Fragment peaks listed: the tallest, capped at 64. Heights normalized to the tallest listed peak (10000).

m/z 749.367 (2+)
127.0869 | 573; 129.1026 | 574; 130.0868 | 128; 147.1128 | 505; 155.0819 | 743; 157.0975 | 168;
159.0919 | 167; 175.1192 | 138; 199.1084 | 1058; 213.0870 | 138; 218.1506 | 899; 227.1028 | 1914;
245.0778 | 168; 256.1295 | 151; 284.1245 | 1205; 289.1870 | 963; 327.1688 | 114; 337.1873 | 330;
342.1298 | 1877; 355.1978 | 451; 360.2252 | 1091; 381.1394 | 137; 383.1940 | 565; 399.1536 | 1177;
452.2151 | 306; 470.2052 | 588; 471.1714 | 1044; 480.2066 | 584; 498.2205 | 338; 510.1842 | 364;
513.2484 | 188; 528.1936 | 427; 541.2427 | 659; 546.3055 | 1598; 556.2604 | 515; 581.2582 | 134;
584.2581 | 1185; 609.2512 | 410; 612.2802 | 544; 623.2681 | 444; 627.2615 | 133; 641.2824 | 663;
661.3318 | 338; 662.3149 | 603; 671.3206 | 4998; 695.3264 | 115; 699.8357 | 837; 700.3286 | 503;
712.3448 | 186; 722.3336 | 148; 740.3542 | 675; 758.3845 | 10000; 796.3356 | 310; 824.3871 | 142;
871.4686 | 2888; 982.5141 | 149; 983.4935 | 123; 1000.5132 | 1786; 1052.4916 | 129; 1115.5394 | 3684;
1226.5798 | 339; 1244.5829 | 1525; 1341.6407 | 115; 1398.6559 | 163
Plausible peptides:
  VGPEDELPDWAAAK, 99%
Modifications: none
Share of listed intensity explained: 90%
Protein match: Phosphorylase b kinase gamma catalytic chain, liver/testis isoform (PHKG2, P15735)
Residues the ladder does not order: none
Annotation:
127.0869 internal-GP-CO
129.1026 a2
130.0868 y1-NH3
147.1128 y1
155.0819 internal-GP
157.0975 b2
159.0919 imm(W)
199.1084 internal-PE-CO
213.0870 internal-PD
218.1506 y2
227.1028 internal-PE
245.0778 internal-ED
284.1245 internal-GPE
289.1870 y3
342.1298 internal-PED
355.1978 a4
360.2252 y4
383.1940 b4
399.1536 internal-GPED
470.2052 internal-PDWA
471.1714 internal-PEDE
480.2066 b5-H2O
498.2205 b5
541.2427 internal-PDWAA
546.3055 y5
584.2581 internal-PEDEL
609.2512 b6-H2O
612.2802 internal-PDWAAA
627.2615 b6
661.3318 y6
662.3149 y12-H2O²⁺
671.3206 y12²⁺
699.8357 y13²⁺
722.3336 b7-H2O
740.3542 b7
758.3845 y7
871.4686 y8
983.4935 y9-NH3
1000.5132 y9
1115.5394 y10
1226.5798 y11-H2O
1244.5829 y11
1341.6407 y12
1398.6559 y13

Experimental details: The origin of the sample is Homo sapiens. Ion dissociation was performed by HCD.